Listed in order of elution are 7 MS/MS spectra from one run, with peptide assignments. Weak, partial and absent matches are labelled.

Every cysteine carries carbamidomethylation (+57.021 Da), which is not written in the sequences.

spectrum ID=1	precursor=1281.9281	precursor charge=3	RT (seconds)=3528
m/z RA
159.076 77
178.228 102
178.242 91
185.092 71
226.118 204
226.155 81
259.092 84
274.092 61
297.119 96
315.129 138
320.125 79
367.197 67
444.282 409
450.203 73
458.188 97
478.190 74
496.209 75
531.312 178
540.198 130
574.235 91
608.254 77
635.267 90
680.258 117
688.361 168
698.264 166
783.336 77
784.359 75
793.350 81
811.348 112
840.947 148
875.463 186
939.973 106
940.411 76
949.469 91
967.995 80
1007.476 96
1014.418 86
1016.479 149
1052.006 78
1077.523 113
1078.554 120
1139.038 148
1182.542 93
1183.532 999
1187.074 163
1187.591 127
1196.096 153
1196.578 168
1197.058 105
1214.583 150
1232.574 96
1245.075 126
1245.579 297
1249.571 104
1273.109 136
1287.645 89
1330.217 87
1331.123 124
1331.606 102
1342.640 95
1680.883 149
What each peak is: 444.28 is y4 | 531.31 is y5 | 1077.52 is y11 | 1214.58 is y12 | 1342.64 is y13 | 1680.88 is y16 | 840.95 is y16(2+) | 1016.48 is y19(2+) | 1052.01 is y20(2+) | 1139.04 is y22(2+) | 1196.58 is y23(2+) | 1245.08 is y24(2+) | 1331.12 is y26(2+) | 159.08 is b2 | 496.21 is b5 | 698.26 is b7 | 811.35 is b8 | 875.46 is y17-H3PO4(2+) | 1007.48 is y19-H2O(2+) | 1196.10 is y24-H3PO4(2+) | 315.13 is b4-H2O | 478.19 is b5-H2O | 680.26 is b7-H2O | 793.35 is b8-H2O | 185.09 is internal-PS | 226.16 is internal-PK | 259.09 is internal-EE | 458.19 is internal-PDSSA | 1245.58 is y24(2+) isotope
First choice: SASSYSDIEEIATPDSSAPSS(+79.97)PKLQHGSTETASPSIK picked at isotope +1 (prob. 0.85); or something else (prob. 0.15)

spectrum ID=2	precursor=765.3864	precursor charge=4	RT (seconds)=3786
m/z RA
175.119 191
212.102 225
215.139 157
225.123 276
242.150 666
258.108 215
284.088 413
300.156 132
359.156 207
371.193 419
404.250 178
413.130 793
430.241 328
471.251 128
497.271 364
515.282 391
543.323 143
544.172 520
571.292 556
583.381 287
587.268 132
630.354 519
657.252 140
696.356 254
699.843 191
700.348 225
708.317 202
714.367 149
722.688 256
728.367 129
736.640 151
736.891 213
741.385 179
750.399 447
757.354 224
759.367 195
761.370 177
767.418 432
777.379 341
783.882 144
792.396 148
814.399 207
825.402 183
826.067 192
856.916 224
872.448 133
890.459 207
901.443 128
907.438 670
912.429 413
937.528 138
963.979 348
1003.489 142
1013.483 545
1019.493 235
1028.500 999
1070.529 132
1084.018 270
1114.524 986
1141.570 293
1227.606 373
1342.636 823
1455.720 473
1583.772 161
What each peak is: 175.12 is y1 | 430.24 is y4 | 543.32 is y5 | 630.35 is y6 | 767.42 is y7 | 1141.57 is y10 | 571.29 is y10(2+) | 699.84 is y13(2+) | 757.35 is y14(2+) | 826.07 is y23(3+) | 583.38 is b5 | 750.40 is y7-NH3 | 937.53 is b9-H2O | 258.11 is internal-GAE | 300.16 is internal-ALN(+0.98) | 700.35 is y13(2+) isotope
First choice: KLLLDPSSTPT(+79.97)KALN(+0.98)GAEPNYHSLPSAR (prob. 0.85); or something else (prob. 0.15)

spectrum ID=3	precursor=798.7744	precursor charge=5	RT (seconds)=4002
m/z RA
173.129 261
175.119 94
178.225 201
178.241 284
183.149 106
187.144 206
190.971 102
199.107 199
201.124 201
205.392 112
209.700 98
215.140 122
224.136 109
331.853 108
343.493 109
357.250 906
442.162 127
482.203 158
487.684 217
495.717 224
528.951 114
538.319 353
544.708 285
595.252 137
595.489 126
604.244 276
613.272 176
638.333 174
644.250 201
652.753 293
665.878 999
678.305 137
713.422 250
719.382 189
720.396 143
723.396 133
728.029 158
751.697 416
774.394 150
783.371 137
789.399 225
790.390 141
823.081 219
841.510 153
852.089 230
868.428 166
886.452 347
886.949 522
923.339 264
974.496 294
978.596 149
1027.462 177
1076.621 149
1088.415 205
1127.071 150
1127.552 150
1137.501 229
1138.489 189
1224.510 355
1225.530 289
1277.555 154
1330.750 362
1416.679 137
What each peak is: 357.25 is y3 | 713.42 is y6 | 841.51 is y7 | 538.32 is y9(2+) | 1330.75 is y12 | 665.88 is y12(2+) | 723.40 is y13(2+) | 886.45 is y16(2+) | 728.03 is y20(3+) | 751.70 is y21(3+) | 789.40 is y22(3+) | 823.08 is y23(3+) | 852.09 is y24(3+) | 199.11 is b2 | 487.68 is b8(2+) | 1088.42 is b9 | 544.71 is b9(2+) | 495.72 is b9-H3PO4(2+) | 1137.50 is b10-H3PO4 | 652.75 is b11-H2O(2+) | 173.13 is internal-SL-CO | 187.14 is internal-TI-CO | 201.12 is internal-SL | 215.14 is internal-TI | 644.25 is internal-PS(+79.97)ELH | 719.38 is internal-PHKIQD | 886.95 is y16(2+) isotope
First choice: TPS(+79.97)ELHNDNFSLSTIAEGSHPNDDPSAPHKIQDPLK picked at isotope +1 (prob. 0.45); or TPS(+79.97)ELHNDNFSLSTIAEGSHPN(+0.98)DDPSAPHKIQDPLK (prob. 0.30); or T(+79.97)PSELHNDNFSLSTIAEGSHPNDDPSAPHKIQDPLK picked at isotope +1 (prob. 0.15)

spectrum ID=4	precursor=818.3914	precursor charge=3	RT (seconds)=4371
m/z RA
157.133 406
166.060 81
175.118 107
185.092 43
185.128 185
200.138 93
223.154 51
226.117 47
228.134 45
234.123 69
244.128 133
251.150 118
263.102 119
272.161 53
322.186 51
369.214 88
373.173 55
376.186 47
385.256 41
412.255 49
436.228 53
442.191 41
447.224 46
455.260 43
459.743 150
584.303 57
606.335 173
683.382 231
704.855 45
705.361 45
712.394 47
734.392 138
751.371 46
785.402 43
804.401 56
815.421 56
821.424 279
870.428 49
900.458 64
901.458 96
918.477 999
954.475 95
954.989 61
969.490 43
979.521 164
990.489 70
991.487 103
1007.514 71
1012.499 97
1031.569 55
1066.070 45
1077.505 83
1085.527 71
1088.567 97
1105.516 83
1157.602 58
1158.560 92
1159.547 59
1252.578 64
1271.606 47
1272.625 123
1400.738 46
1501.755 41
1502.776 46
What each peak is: 175.12 is y1 | 322.19 is y2 | 436.23 is y3 | 606.34 is y5 | 734.39 is y6 | 821.42 is y7 | 918.48 is y8 | 459.74 is y8(2+) | 1031.57 is y9 | 185.13 is b2 | 447.22 is b4 | 804.40 is y7-NH3 | 900.46 is y8-H2O | 901.46 is y8-NH3 | 1157.60 is y11-H3PO4 | 1272.63 is y12-H3PO4 | 1400.74 is y13-H3PO4 | 1501.76 is y14-H3PO4 | 1085.53 is y19-H3PO4(2+) | 157.13 is a2 | 785.40 is precursor-H3PO4(3+) | 185.09 is internal-PS | 200.14 is internal-LN-CO | 228.13 is internal-LN | 244.13 is internal-DK | 263.10 is internal-FD | 376.19 is internal-LFD
First choice: ALFDYDKTKDS(+79.97)GLPSQGLNFR picked at isotope +1 (prob. 0.98)

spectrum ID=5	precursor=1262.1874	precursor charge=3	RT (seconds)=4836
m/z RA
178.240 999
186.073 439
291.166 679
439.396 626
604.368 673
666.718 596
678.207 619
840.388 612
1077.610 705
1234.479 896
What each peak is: 291.17 is y3 | 604.37 is y6 | 1077.61 is y11 | 678.21 is b6
First choice: SADECDGGST(+79.97)PRPPEDS(+79.97)LSGDSDVDTASTISLLSGK picked at isotope +1 (prob. 0.05); or SADECDGGST(+79.97)PRPPEDSLS(+79.97)GDSDVDTASTISLLSGK picked at isotope +1 (prob. 0.05); or SADECDGGST(+79.97)PRPPEDSLSGDS(+79.97)DVDTASTISLLSGK picked at isotope +1 (prob. 0.05); or SADECDGGS(+79.97)T(+79.97)PRPPEDSLSGDSDVDTASTISLLSGK picked at isotope +1 (prob. 0.05); or something else (prob. 0.80)

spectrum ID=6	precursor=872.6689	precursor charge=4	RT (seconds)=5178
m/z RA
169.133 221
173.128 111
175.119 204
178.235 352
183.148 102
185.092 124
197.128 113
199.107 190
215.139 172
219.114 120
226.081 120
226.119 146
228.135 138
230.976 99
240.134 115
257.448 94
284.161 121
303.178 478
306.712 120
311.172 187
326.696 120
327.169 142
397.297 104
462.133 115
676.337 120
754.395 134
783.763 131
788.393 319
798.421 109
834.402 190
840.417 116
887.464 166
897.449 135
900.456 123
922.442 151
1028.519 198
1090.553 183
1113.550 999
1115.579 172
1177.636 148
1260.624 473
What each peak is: 175.12 is y1 | 303.18 is y2 | 788.39 is y6 | 887.46 is y7 | 1113.55 is y9 | 1260.62 is y10 | 1028.52 is y17(2+) | 311.17 is internal-PNV
First choice: S(+79.97)SSAPNVHINTIEPVNIDEKFPEVELQDQR picked at isotope +2 (prob. 0.15); or S(+79.97)SSAPNVHIN(+0.98)TIEPVNIDEKFPEVELQDQR picked at isotope +1 (prob. 0.10); or S(+79.97)SSAPN(+0.98)VHINTIEPVNIDEKFPEVELQDQR picked at isotope +1 (prob. 0.10); or SSS(+79.97)APNVHINTIEPVNIDEKFPEVELQDQR picked at isotope +2 (prob. 0.10); or something else (prob. 0.55)

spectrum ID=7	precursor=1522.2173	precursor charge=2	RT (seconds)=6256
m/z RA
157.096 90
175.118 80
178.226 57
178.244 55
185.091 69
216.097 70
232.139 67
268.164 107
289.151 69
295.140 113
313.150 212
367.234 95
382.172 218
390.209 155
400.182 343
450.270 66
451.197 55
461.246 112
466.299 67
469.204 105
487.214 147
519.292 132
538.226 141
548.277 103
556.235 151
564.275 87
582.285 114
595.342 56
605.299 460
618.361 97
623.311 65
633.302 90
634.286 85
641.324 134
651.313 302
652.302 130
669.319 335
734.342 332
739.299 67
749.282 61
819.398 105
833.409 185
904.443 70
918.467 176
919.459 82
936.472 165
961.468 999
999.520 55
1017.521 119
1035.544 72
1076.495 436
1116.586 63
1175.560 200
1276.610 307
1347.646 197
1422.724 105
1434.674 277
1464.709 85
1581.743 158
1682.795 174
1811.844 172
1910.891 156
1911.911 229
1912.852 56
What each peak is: 175.12 is y1 | 232.14 is y2 | 390.21 is y4 | 461.25 is y5 | 548.28 is y6 | 605.30 is y7 | 734.34 is y8 | 833.41 is y9 | 904.44 is y10 | 961.47 is y11 | 1076.50 is y12 | 1175.56 is y13 | 1276.61 is y14 | 1347.65 is y15 | 1434.67 is y16 | 1581.74 is y17 | 1682.80 is y18 | 1811.84 is y19 | 1910.89 is y20 | 185.09 is b2 | 400.18 is b4 | 487.21 is b5 | 382.17 is b4-H2O | 469.20 is b5-H2O | 556.24 is b6-H3PO4 | 669.32 is b7-H3PO4 | 749.28 is b7-H2O | 936.47 is b10-H3PO4 | 1035.54 is b11-H3PO4 | 157.10 is a2 | 216.10 is internal-SQ | 268.16 is internal-PAV | 295.14 is internal-PSQ-H2O | 313.15 is internal-PSQ | 367.23 is internal-PAVV | 466.30 is internal-PAVVV | 595.34 is internal-PAVVVE
First choice: SPSQSS(+79.97)LPAVVVETFSATVN(+0.98)GAVEGSAGTGR (prob. 0.90)

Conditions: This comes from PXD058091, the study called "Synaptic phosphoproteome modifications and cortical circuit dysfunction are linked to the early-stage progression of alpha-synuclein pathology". This sample is of Mus musculus origin. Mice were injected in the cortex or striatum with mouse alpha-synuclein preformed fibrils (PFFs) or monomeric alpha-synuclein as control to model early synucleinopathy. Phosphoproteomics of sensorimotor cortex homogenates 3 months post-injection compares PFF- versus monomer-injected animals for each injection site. Conditions of this sample: strain: C57; material: sensorimotor cortex homogenate; treatment: alpha-synuclein preformed fibrils; time: 3 months post-injection; extract: phosphopeptide enrichment (PolyMAC). Digestion of the proteins employed trypsin. Instrument and fragmentation method: Orbitrap Fusion Lumos, HCD.